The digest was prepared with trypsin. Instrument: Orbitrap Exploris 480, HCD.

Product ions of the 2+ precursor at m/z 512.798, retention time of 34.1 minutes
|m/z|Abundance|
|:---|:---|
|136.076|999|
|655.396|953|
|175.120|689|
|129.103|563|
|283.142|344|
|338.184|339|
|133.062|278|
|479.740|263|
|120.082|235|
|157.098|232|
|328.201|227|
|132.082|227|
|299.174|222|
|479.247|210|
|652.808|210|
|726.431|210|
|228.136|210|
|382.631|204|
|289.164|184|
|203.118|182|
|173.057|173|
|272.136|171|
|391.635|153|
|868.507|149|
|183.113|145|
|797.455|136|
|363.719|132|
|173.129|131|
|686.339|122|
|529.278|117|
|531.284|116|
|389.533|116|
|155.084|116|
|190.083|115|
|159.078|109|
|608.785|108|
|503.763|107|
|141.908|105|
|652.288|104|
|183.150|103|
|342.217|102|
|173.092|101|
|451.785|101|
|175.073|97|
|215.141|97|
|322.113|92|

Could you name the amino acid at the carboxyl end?
The residue is arginine (R).

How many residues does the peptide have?
Residue count: 12.

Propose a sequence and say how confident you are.
- GVAAAPLVGGGR - 0.99

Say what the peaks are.
y1	175.120
y3	289.164
y7	655.396
y7^2+	328.201
y8	726.431
y8^2+	363.719
y10	868.507
b2	157.098
b3	228.136
b4	299.174
y3-NH3	272.136
a2	129.103